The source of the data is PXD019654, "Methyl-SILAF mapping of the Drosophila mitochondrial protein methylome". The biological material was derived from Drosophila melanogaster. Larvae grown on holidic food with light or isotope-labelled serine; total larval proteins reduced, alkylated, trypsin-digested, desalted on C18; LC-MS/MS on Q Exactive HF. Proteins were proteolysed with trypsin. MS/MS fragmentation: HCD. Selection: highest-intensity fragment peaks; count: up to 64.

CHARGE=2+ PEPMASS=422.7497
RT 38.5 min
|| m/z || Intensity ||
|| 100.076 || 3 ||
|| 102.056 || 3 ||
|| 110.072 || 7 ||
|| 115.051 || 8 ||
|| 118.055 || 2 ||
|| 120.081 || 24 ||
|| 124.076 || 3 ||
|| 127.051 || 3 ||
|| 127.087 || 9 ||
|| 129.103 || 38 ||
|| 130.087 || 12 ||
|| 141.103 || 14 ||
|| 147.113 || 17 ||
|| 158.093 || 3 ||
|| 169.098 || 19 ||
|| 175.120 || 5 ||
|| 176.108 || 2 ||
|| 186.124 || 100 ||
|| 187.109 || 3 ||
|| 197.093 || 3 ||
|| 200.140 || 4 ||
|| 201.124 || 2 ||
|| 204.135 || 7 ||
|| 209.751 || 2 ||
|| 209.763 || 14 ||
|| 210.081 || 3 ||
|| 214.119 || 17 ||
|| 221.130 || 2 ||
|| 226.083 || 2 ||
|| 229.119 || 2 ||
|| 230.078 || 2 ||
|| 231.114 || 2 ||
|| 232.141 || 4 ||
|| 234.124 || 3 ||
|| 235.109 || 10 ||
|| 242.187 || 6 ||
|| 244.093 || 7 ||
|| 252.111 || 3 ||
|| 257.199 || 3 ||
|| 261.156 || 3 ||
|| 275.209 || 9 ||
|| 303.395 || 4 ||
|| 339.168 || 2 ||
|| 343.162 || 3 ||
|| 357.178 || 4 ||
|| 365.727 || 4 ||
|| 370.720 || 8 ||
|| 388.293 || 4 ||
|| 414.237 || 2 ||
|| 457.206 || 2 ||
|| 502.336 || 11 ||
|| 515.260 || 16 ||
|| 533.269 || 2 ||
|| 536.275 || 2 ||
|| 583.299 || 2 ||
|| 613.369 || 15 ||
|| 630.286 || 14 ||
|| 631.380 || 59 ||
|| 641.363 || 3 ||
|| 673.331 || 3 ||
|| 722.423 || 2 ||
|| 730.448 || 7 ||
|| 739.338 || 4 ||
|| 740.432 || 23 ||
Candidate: NVENLKK (99%)
Calculated mass: 843.4814 Da
Matched intensity: 58%
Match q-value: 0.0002
Neutral mass: 843.485 Da
Peaks accounted for: 186.12 (a2), 631.38 (y5), 129.10 (y1-H2O), 214.12 (b2), 147.11 (y1), 613.37 (y5-H2O), 130.09 (y1-NH3), 502.34 (y4), 275.21 (y2), 730.45 (y6), 244.09 (internal EN), 242.19 (internal LK), 357.18 (internal ENL), 388.29 (y3), 365.73 (y6++), 102.06 (Imm-E), 343.16 (b3), 197.09 (b2-NH3), 257.20 (y2-H2O), 339.17 (internal ENL-H2O), 414.24 (parent-NH3++), 201.12 (internal VE-CO), 226.08 (internal EN-H2O), 229.12 (internal VE), 457.21 (b4)